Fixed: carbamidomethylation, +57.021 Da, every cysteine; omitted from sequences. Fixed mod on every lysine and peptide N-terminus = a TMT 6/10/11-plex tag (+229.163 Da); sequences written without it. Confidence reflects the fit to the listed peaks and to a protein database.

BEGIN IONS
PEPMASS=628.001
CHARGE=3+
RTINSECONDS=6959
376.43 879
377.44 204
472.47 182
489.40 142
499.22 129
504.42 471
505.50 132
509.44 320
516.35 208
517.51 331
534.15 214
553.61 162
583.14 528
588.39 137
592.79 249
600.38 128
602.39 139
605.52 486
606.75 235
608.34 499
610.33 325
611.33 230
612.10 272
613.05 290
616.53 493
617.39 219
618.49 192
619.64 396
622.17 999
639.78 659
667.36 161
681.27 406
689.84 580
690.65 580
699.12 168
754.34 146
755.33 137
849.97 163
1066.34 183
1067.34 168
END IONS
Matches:
#1 DIETSEEMLTQK (strong)
Modified residues: only the fixed ones; Share of listed intensity explained: 44%; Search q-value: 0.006; Protein: Inhibitor of nuclear factor kappa-B kinase-interacting protein (Ikbip, Q9DBZ1); Location: 130-141; Precursor neutral mass: 1880.981 Da
Peak annotations: parent-H2O+++ at 622.17, y1 at 376.43, b9++ at 639.78, b10++ at 689.84, b8++ at 583.14, y3 at 605.52, y2 at 504.42, b7++ at 517.51, y1 isotope at 377.44, b11++ at 754.34, y3-NH3 at 588.39, y2 isotope at 505.50

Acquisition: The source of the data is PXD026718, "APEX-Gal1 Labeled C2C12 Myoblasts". The sample was sourced from Mus musculus. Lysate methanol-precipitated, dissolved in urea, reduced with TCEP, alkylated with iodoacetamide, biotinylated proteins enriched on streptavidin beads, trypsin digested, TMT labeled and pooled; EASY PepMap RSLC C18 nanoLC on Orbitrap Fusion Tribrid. Conditions of this sample: strain: C2C12; material: myoblast cells; treatment: APEX-galectin-1 proximity labeling; extract: streptavidin enrichment of biotinylated proteins. Enzyme used for proteolysis: trypsin. For these measurements the instrument was Orbitrap Fusion and fragmentation was done by CID. Fragment m/z values are accurate only to about 0.5.